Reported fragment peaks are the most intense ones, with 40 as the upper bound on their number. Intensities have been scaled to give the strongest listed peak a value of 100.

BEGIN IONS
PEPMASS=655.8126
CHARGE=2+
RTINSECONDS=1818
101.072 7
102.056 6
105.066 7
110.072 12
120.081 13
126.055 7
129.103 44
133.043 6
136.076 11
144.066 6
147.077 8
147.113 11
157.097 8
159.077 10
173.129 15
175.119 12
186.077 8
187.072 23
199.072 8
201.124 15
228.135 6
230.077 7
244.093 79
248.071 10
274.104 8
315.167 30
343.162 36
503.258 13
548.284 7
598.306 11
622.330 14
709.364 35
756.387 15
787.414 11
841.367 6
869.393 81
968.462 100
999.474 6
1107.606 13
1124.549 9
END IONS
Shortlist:
1. DAGVVC(cam)SGYQVR	99%
Elemental formula: C54H87N17O19S
Matched intensity: 72%
Bonds covered: 7 of 11
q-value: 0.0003
Specificity: one end was not made by the enzyme
Residues whose order the peaks leave open: D1-A2, G8-V11
What each peak is:
mz,ion
968.462,y8
869.393,y7
244.093,b3
129.103,internal-GV-CO
343.162,b4
709.364,y6
315.167,a4
187.072,b2
622.330,y5
175.119,y1
136.076,imm. Y
248.071,internal-C(cam)S
159.077,a2
1124.549,y10
157.097,internal-GV
101.072,imm. Q
548.284,y4-NH3
133.043,imm. C(cam)
228.135,internal-QV

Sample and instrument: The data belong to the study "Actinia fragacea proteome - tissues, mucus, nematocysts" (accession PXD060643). The sample under study is from Actinia fragacea. The protease here was trypsin. Spectra from Q Exactive HF, fragmentation method HCD.